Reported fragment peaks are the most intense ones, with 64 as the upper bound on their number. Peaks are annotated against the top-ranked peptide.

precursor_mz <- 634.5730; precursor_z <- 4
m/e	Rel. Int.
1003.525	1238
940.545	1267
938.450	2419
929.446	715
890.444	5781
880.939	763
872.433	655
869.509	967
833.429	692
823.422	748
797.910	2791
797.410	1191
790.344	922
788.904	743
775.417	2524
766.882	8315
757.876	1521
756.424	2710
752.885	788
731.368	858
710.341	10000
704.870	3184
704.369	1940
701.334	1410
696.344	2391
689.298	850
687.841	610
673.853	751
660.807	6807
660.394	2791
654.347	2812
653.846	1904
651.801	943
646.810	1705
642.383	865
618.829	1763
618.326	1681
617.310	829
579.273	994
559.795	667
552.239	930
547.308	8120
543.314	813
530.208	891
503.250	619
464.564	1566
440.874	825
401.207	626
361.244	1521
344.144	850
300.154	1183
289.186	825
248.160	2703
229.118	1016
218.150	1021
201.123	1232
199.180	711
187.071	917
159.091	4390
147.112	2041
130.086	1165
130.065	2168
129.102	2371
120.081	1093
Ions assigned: 710.341 -> b_12++; 766.882 -> b_13++; 547.308 -> y_5; 660.807 -> b_11++; 890.444 -> y_8; 660.394 -> y_6; 248.160 -> y_2; 775.417 -> y_7; 938.450 -> b_16++; 129.102 -> y_1-H2O; 147.112 -> y_1; 361.244 -> y_3; 757.876 -> b_13-H2O++; 701.334 -> b_12-H2O++; 1003.525 -> y_9; 201.123 -> int(DI-CO); 300.154 -> b_3; 130.086 -> y_1-NH3; 229.118 -> int(DI); 579.273 -> b_10++; 651.801 -> b_11-H2O++; 552.239 -> b_5; 790.344 -> b_7; 187.071 -> b_2; 642.383 -> y_6-H2O; 689.298 -> b_6; 344.144 -> int(DID); 440.874 -> b_11+++; 880.939 -> b_15++; 823.422 -> b_14++; 929.446 -> b_16-H2O++; 872.433 -> y_8-H2O
Possible peptides:
* ADIDHHTPRNYVLIDDIGEITK (99%)
Modified residues: none
Mass error: -5.4 ppm
Bonds covered: 16 of 21
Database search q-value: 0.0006
Source protein: Protein piccolo (PCLO, Q9Y6V0)
Location: 4036-4057
Organism: Homo sapiens
Precursor neutral mass: 2534.263 Da
Cleavage: one end was not made by the enzyme

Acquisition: organism=Homo sapiens. Experimental condition: material: brain; extract: sarkosyl-insoluble fraction; method: label-free LC-MS/MS, Q Exactive Plus. Proteolysis: trypsin. Fragmentation type: HCD.